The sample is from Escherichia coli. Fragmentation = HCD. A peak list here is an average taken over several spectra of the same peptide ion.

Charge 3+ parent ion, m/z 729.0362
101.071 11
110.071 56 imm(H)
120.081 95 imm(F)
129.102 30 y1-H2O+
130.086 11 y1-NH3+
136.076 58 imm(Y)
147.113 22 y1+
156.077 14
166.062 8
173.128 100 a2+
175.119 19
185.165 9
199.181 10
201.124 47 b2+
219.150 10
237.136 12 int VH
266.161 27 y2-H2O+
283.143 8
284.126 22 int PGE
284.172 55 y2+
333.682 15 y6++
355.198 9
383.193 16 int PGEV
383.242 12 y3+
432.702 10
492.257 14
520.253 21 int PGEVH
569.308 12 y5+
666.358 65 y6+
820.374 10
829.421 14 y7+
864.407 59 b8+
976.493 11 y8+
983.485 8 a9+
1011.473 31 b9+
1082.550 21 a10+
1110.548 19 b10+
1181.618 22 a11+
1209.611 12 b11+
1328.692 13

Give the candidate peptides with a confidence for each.
TVILNEGDFVVFYPGEVHK, carrying a sodium ion in place of a proton (+21.982 Da) at an undetermined site
Confidence: 99%